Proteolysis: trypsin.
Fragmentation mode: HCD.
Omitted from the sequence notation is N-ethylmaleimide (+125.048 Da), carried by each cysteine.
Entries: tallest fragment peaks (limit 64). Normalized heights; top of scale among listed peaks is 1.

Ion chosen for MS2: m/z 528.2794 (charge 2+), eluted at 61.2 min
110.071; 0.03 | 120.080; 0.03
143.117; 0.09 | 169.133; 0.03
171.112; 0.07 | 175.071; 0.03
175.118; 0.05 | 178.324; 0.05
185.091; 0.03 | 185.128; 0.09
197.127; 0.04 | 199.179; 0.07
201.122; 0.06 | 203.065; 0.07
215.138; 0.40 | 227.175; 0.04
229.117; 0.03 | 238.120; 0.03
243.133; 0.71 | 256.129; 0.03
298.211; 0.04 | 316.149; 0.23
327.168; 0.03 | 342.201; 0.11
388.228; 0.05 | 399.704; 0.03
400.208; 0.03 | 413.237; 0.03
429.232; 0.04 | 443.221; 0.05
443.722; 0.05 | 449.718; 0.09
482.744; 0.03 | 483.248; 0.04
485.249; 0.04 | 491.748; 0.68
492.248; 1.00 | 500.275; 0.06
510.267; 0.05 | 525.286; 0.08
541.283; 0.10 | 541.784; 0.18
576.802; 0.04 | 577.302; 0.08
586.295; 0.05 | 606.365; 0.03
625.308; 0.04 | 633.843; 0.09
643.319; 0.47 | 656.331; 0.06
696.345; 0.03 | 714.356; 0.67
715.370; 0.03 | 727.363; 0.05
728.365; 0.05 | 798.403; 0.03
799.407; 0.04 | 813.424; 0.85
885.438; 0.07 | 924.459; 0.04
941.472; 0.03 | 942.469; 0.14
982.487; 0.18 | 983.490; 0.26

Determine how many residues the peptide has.
Residue count: 9.

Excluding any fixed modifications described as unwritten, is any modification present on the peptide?
Modifications to report: none.

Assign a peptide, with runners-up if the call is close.
LEVAGTYFR (confidence 0.99)

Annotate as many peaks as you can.
813.424 = y7; 243.133 = b2; 714.356 = y6; 643.319 = y5; 215.138 = a2; 942.469 = y8; 342.201 = b3; 143.117 = internal-VA-28; 171.112 = internal-VA; 201.122 = internal-EV-28; 175.118 = y1; 586.295 = y4; 924.459 = y8-18; 485.249 = y3; 625.308 = y5-18; 229.117 = internal-EV; 413.237 = b4; 120.080 = imm F; 696.345 = y6-18

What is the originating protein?
Imidazole glycerol phosphate synthase hisHF (RHTO0S_03e05534g, A0A061AKV9, Rhodotorula toruloides), residues 400 to 408 (shared; other genes: 2).